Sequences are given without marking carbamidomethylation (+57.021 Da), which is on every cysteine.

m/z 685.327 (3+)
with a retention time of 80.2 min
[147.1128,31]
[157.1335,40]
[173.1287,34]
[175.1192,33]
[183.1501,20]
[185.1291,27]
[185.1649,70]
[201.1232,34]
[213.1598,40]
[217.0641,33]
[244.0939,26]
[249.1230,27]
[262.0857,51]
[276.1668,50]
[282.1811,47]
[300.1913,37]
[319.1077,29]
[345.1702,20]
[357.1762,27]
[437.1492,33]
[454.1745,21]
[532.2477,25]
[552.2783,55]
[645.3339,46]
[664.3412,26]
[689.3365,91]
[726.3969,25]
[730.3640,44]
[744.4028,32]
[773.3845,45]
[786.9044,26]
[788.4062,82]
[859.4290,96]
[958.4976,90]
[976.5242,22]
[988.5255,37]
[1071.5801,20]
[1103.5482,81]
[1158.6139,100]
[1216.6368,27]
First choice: M[+15.9949]NGYIDQIDSIVHFETR
How sure: 0.99
Calculated monoisotopic mass: 2052.9575 Da
Explained intensity: 51%
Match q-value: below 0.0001
Protein's organism: Nasonia vitripennis
Measured neutral mass: 2052.959 Da
Order taken from the database: M1-N2, D6-Q7, S10-I11, F14-E15
Assigned peaks: 175.1192 is y1, 276.1668 is y2, 552.2783 is y4, 689.3365 is y5, 345.1702 is y5^2+, 788.4062 is y6, 988.5255 is y8, 1103.5482 is y9, 1216.6368 is y10, 730.3640 is y12^2+, 786.9044 is y13^2+, 262.0857 is b2, 319.1077 is b3, 664.3412 is y11-NH3^2+, 859.4290 is y14-H2O^2+, 173.1287 is internal SI-CO, 201.1232 is internal SI, 244.0939 is internal DQ, 357.1762 is internal IDQ
Probably co-isolated: LVSIVDVIDQNR [z=2] - 213.1598 is b2, 300.1913 is b3, 532.2477 is y4, 645.3339 is y5, 744.4028 is y6, 958.4976 is y8, 1071.5801 is y9, 1158.6139 is y10

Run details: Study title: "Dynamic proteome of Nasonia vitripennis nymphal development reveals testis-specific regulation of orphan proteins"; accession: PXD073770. The sample derives from Nasonia vitripennis. Digestion of the proteins employed trypsin. Spectra from Q Exactive HF.